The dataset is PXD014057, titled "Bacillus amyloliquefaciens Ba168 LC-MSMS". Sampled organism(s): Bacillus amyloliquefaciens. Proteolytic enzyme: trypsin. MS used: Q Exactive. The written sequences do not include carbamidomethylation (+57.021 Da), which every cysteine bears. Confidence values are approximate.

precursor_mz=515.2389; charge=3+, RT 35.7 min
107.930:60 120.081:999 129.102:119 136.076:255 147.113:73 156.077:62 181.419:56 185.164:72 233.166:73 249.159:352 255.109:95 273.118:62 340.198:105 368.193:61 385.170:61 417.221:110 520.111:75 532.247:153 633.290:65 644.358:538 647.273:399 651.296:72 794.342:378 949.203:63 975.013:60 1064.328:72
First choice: KEYETVFDDNQR (confidence 0.90)
PTMs: none | Molecular formula: C66H98N18O25 | Precursor mass error: -0.1 ppm | Order taken from the database: K1-T5, N10-R12
Annotated peaks: imm F at 120.081, imm Y at 136.076, y3 at 417.221, y4 at 532.247, b5-H2O at 633.290, y5 at 647.273, b5 at 651.296, y6 at 794.342